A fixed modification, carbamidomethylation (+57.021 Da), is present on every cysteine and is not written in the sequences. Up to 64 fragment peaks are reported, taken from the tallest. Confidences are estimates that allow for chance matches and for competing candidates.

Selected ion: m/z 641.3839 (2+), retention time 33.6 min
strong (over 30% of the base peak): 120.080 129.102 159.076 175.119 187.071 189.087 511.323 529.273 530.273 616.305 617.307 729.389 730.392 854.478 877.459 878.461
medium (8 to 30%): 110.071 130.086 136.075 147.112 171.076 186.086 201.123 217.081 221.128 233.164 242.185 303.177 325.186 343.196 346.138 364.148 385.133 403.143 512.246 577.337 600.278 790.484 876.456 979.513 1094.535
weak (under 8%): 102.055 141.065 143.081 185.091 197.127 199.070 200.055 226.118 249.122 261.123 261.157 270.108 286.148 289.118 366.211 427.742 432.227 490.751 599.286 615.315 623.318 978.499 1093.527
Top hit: LKSVPM[Oxidation]VPPGIK (prob. 90%)
Chemical formula: C59H104N14O15S; Theoretical neutral mass: 1280.7526 Da; Mass error: +0.5 ppm; Bonds covered: 4 of 11; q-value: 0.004; Taxon: Homo sapiens; Residues whose order the peaks leave open: L1-K2, S3-V4, P5-V7, P8-I11
Labelled peaks:
129.102	y1-18
130.086	y1-17
147.112	y1
242.185	b2
427.742	y8^2
511.323	y5
790.484	y8-64
854.478	y8

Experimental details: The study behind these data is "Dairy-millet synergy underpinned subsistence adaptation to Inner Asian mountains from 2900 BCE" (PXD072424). Organism(s): Homo sapiens. The peptides come from proteins digested with trypsin. Spectrometer: Q Exactive HF.